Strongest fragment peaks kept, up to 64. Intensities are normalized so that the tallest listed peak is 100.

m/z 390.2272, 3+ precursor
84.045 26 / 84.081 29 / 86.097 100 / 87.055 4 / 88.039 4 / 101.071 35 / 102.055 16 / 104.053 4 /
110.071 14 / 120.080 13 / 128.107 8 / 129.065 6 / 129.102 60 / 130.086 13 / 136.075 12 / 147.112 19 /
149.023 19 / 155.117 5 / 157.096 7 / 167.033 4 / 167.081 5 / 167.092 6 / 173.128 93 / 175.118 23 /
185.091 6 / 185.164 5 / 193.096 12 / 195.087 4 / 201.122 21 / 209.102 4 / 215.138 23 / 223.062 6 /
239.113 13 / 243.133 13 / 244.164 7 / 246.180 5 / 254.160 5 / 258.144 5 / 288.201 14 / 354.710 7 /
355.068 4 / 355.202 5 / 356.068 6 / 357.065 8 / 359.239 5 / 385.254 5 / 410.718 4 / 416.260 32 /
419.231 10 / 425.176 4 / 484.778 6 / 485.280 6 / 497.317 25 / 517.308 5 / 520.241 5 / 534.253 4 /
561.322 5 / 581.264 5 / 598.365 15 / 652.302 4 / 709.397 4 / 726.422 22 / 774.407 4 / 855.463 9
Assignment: TVLEQTPRPK
Conf.: 99%
Chemical formula: C51H89N15O16; Error: -1.2 ppm; Matched intensity: 65%; Bonds covered: 7 of 9; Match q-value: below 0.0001; Protein: Carnitine O-acetyltransferase (CRAT, A0A671VCC0); Residues: 626-635; Measured neutral mass: 1167.660 Da; Order not fixed by the main ion series: T1-V2, P7-R8
Peak annotations: y1 = 147.11, y2 = 244.16, y4 = 497.32, y5 = 598.37, y6 = 726.42, y7 = 855.46, y8++ = 484.78, b2 = 201.12, y1-H2O = 129.10, y1-NH3 = 130.09, y6-NH3 = 709.40, y6-H2O++ = 354.71, y6-NH3++ = 355.20, y7-H2O++ = 419.23, a2 = 173.13, internal LE-CO = 215.14, internal LE = 243.13, internal PR = 254.16, Imm-E-H2O = 84.05, Imm-K-NH3 = 84.08, Imm-L/I = 86.10, Imm-Q = 101.07, Imm-E = 102.06, y8++ iso1 = 485.28

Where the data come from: The sample was prepared from Sparus aurata. Sample details: material: skin mucus; treatment: repeated net-handling. The protease used was trypsin. Tandem mass spectra were obtained on Q Exactive.